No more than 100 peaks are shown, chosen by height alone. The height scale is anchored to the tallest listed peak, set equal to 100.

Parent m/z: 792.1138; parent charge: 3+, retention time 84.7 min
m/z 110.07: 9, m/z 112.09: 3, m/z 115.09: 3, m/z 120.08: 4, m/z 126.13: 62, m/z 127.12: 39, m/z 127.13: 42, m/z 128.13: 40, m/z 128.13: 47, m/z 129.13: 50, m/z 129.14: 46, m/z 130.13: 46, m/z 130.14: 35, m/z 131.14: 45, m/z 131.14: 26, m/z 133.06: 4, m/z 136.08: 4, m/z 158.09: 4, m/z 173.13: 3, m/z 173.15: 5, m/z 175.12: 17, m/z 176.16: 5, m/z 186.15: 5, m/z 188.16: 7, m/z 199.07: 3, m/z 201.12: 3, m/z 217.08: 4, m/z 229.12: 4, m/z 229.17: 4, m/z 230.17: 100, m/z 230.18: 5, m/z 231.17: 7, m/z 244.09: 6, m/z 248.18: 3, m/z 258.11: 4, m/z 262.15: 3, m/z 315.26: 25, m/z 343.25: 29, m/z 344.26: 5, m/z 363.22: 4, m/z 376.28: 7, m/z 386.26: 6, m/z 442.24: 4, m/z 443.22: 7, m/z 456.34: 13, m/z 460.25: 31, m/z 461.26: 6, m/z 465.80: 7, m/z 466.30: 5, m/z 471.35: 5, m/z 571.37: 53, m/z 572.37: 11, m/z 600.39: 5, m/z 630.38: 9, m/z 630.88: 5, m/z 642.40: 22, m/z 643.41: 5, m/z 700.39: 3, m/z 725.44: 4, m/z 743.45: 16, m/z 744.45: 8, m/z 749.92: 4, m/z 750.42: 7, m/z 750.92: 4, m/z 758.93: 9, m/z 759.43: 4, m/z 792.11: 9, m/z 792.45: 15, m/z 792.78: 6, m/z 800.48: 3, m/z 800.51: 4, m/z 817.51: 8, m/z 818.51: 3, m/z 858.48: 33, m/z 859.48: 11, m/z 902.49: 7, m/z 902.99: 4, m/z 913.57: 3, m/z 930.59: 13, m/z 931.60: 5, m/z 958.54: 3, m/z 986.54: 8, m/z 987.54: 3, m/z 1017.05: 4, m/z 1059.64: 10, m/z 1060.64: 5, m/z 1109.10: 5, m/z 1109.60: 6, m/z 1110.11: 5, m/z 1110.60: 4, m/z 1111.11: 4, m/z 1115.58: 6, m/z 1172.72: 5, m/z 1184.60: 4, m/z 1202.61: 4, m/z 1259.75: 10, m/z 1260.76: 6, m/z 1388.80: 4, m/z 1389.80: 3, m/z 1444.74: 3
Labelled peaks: 112.09 (Imm-R-NH3), 126.13 (tag reporter), 127.12 (tag reporter), 127.13 (tag reporter), 128.13 (tag reporter), 128.13 (tag reporter), 129.13 (tag reporter), 129.14 (tag reporter), 130.13 (tag reporter), 130.14 (tag reporter), 131.14 (tag reporter), 131.14 (tag reporter), 158.09 (y1-NH3), 173.13 (internal-SL-CO), 175.12 (y1), 199.07 (internal-TD-H2O), 201.12 (internal-SL), 217.08 (internal-TD), 229.12 (internal-LD), 230.17 (tag ion), 231.17 (tag ion isotope), 244.09 (internal-DQ), 258.11 (internal-QE), 262.15 (y2), 315.26 (a1), 343.25 (b1), 344.26 (b1 isotope), 442.24 (y4-H2O), 443.22 (y4-NH3), 456.34 (b2), 460.25 (y4), 461.26 (y4 isotope), 465.80 (y6 2+), 466.30 (y6 2+ isotope), 471.35 (internal-LK[TMT6plex]), 571.37 (b3), 572.37 (b3 isotope), 600.39 (internal-ELK[TMT6plex]), 630.38 (y9 2+), 630.88 (y9 2+ isotope), 642.40 (b4), 643.41 (b4 isotope), 725.44 (b5-H2O), 743.45 (b5), 744.45 (b5 isotope), 749.92 (y11-H2O 2+), 750.42 (y11-NH3 2+), 750.92 (y11-NH3 2+ isotope), 758.93 (y11 2+), 759.43 (y11 2+ isotope), 792.11 (precursor 3+), 792.45 (precursor 3+ isotope), 792.78 (precursor 3+ 2nd isotope), 800.48 (y5-NH3), 817.51 (y5), 818.51 (y5 isotope), 858.48 (b6), 859.48 (b6 isotope), 902.49 (y14 2+), 902.99 (y14 2+ isotope), 913.57 (y6-NH3), 930.59 (y6), 931.60 (y6 isotope), 958.54 (a7), 986.54 (b7), 987.54 (b7 isotope), 1059.64 (y7), 1060.64 (y7 isotope), 1115.58 (b8), 1172.72 (y8), 1184.60 (b9-H2O), 1202.61 (b9), 1259.75 (y9), 1260.76 (y9 isotope), 1388.80 (y10), 1389.80 (y10 isotope), 1444.74 (b11)
Assignment: [TMT6plex]-ILDATDQESLELK[TMT6plex]PTSR
How sure: high
Runners-up: none found
Mods: a TMT 6/10/11-plex tag on the N-terminus and a TMT 6/10/11-plex tag on K13
Calculated monoisotopic mass: 2373.3157 Da
Mass error: +1.6 ppm
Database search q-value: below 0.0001
Neutral mass: 2373.320 Da

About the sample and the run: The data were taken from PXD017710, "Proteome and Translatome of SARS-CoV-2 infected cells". Taxon: Homo sapiens. Enzyme: trypsin. Fragmentation was carried out by HCD, with Q Exactive HF as the instrument.